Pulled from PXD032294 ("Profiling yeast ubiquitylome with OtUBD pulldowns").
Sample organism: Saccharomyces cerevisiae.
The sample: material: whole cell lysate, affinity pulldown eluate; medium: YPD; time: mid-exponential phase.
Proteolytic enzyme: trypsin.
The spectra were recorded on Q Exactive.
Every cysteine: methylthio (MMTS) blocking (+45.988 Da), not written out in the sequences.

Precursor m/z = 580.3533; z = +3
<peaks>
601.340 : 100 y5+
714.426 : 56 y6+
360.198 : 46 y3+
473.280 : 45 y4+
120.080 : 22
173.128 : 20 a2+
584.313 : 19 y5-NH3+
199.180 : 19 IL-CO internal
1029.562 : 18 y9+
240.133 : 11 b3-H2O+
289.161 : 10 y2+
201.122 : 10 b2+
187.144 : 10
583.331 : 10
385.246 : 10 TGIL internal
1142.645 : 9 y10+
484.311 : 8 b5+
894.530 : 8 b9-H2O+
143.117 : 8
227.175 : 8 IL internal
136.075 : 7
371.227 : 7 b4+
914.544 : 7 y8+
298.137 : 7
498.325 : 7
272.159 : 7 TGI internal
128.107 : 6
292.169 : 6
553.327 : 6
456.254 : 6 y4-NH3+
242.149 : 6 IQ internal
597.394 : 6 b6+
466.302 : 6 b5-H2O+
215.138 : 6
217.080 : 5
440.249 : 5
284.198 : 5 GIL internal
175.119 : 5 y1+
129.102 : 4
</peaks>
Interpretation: VTGILLLDSLIQLANR, 99%
Mods: none
Chemical formula: C78H139N21O23
Calculated monoisotopic mass: 1738.0353 Da
Error: +1.6 ppm
Backbone bonds with an ion: 12 of 15
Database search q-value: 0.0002
Organism: Saccharomyces cerevisiae
Order not fixed by the main ion series: V1-T2, G3-I4, S9-L10